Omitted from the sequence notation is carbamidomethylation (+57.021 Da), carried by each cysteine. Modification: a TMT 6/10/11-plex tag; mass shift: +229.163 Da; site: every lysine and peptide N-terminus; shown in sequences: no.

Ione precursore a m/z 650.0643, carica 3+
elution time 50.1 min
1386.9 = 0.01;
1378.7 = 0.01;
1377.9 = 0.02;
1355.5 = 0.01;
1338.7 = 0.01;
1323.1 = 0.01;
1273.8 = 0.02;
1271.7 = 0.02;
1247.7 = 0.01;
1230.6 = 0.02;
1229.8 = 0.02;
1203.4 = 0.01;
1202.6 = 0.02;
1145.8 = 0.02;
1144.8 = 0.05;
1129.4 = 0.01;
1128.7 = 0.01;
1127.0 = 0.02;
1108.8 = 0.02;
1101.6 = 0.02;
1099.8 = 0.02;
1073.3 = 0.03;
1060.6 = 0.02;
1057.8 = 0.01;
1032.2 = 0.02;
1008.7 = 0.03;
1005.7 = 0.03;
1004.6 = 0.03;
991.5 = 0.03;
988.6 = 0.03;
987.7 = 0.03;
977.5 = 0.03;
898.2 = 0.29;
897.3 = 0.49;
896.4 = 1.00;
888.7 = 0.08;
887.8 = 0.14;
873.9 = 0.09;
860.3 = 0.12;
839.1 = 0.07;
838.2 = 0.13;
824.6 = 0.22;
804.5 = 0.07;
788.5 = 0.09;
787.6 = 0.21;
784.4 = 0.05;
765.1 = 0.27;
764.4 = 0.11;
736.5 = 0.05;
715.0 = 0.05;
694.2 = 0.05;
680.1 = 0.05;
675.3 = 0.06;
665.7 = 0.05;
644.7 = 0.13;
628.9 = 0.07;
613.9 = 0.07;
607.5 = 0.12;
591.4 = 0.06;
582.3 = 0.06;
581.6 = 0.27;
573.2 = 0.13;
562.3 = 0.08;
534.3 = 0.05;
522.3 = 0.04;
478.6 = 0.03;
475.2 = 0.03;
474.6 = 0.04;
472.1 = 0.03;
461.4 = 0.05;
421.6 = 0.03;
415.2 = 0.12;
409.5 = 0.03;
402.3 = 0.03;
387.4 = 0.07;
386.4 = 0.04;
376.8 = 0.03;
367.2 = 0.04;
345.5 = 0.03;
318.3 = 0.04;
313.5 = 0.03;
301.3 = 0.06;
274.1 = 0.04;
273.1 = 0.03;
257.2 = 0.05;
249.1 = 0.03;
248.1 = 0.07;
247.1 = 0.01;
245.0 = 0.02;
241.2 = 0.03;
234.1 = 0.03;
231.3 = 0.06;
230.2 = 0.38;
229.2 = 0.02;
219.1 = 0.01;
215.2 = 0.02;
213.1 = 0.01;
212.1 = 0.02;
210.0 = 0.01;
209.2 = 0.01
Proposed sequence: ANFLEKPVLGFVR 99%
Elemental formula: C87[13C]8H152N20[15N]2O21
Monoisotopic mass: 1947.1711 Da
Bond coverage: 10 of 12
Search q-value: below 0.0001
Organism: Mus musculus
Peak assignments:
| m/z | ion |
|---|---|
| 257.2 | y2-17 |
| 273.1 | a1 |
| 274.1 | y2 |
| 301.3 | b1 |
| 387.4 | a2 |
| 415.2 | b2 |
| 534.3 | a3 |
| 562.3 | b3 |
| 573.2 | y8^2+ |
| 581.6 | b6^2+ |
| 591.4 | y5 |
| 694.2 | y10^2+ |
| 764.4 | b10^2+ |
| 787.6 | y7 |
| 788.5 | y7 iso1 |
| 804.5 | b5 |
| 824.6 | y12^2+ |
| 838.2 | b11^2+ |
| 887.8 | b12^2+ |
| 1144.8 | y8 |
| 1145.8 | y8 iso1 |
| 1273.8 | y9 |
| 1386.9 | y10 |

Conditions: Organism(s): Mus musculus. The proteins had been digested by trypsin. Instrument for these spectra: Orbitrap Eclipse. MS2 resolution: low (0.5 m/z tolerance).